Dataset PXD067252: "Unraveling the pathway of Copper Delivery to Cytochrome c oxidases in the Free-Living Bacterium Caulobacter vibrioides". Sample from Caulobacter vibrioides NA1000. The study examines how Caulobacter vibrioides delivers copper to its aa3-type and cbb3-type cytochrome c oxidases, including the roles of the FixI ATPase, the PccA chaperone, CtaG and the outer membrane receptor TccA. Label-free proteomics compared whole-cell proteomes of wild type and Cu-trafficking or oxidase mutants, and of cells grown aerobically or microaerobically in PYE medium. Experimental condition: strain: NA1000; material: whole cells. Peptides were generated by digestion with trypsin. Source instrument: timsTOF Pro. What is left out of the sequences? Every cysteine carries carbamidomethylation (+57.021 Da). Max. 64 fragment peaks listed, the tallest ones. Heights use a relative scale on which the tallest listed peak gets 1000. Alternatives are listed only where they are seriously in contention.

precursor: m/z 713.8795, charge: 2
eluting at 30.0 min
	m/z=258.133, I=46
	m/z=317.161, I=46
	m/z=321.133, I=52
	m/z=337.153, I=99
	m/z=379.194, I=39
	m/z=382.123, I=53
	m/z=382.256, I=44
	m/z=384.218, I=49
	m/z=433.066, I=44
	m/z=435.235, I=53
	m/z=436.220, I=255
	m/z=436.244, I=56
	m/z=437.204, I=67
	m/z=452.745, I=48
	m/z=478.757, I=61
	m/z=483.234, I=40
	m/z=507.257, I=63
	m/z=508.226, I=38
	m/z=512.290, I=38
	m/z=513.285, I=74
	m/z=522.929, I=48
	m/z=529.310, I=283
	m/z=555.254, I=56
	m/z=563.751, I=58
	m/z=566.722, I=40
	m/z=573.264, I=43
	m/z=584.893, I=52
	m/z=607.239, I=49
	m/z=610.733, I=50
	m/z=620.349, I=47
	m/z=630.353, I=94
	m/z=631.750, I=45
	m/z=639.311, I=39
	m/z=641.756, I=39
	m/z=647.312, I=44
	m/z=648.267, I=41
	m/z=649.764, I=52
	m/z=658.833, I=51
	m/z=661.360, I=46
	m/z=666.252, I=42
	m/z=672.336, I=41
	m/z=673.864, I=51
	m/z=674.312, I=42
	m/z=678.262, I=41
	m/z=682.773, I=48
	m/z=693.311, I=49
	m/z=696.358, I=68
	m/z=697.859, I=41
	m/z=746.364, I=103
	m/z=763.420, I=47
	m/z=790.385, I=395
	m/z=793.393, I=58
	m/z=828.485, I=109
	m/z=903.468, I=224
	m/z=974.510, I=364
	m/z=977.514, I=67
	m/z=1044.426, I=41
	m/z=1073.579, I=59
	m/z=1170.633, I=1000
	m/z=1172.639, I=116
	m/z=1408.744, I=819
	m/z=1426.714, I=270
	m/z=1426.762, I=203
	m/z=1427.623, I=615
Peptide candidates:
#1 QQPVALCTPGVTR - 99%
Modifications: only the fixed ones
Chemical formula: C60H103N19O19S
Calculated monoisotopic mass: 1425.7398 Da
Precursor error: +3.2 ppm
Explained intensity: 40%
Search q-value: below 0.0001
Precursor neutral mass: 1425.744 Da
Stretches of unproven order: P9-R13
Labelled peaks:
* 529.310 = y5
* 630.353 = y6
* 790.385 = y7
* 903.468 = y8
* 974.510 = y9
* 1073.579 = y10
* 1170.633 = y11
* 478.757 = y9-H2O^2+
* 337.153 = b3-NH3
* 435.235 = b4-H2O
* 436.220 = b4-NH3
* 507.257 = b5-NH3